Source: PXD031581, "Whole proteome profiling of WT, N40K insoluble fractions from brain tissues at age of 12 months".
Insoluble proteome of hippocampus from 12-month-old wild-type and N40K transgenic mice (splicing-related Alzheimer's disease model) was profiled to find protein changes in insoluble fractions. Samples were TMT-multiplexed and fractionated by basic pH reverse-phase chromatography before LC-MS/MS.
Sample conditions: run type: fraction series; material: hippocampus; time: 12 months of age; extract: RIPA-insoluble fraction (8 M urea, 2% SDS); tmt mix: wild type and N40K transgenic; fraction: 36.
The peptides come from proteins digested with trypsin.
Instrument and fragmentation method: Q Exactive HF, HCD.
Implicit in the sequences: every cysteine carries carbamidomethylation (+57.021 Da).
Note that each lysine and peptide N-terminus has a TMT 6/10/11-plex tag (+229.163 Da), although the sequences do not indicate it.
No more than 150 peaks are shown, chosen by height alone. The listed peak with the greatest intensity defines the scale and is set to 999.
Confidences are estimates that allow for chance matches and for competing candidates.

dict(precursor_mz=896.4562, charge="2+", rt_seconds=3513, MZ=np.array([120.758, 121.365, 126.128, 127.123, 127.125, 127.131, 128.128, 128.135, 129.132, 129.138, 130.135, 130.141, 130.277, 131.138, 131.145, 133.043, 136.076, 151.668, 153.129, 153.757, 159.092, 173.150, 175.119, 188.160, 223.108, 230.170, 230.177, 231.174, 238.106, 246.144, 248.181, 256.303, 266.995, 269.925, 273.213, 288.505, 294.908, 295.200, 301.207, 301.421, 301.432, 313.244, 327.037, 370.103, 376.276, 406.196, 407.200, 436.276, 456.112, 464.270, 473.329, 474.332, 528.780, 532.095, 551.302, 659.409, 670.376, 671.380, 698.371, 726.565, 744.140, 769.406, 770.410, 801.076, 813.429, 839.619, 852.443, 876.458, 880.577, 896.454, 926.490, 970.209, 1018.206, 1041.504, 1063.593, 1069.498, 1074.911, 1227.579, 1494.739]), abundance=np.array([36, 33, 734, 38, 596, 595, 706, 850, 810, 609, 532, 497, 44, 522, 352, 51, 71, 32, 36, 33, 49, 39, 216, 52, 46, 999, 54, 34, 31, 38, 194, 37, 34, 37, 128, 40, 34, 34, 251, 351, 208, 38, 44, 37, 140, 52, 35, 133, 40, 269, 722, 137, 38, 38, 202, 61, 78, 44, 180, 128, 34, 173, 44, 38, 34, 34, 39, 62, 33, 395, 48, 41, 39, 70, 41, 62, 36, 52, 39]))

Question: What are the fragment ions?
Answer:
  376.276 y1 +K
  473.329 y2 +P
  659.409 y3 +W
  876.458 y5 +GC
  301.207 b1 +A
  464.270 b2 +Y
  551.302 b3 +S
  698.371 b4 +F
  769.406 b5 +A
  852.443 b6-CH4SO
  1069.498 b8-CH4SO
  273.213 a1
  436.276 a2
  670.376 a4
  896.454 prec 2+
  133.043 Imm-C(cam)
  136.076 Imm-Y
  159.092 Imm-W
  230.170 cleaved tag
  126.128 reporter ion
  127.123 reporter ion
  127.125 reporter ion
  127.131 reporter ion
  128.128 reporter ion
  128.135 reporter ion
  129.132 reporter ion
  129.138 reporter ion
  130.135 reporter ion
  130.141 reporter ion
  131.138 reporter ion
  131.145 reporter ion
  231.174 cleaved tag M+1
  474.332 y2 M+1
  671.380 a4 M+1
  770.410 b5 M+1

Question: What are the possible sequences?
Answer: AYSFAM(+15.99)GCWPK
Confidence in the match: 99%
Also possible: n/a

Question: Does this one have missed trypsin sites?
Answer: No.

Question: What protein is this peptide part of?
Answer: ERI1 exoribonuclease 3 (Eri3, Q8C460), residues 278 to 288.

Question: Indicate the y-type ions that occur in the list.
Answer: y1, y2, y3 and y5.

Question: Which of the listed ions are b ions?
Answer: b1, b2, b3, b4 and b5.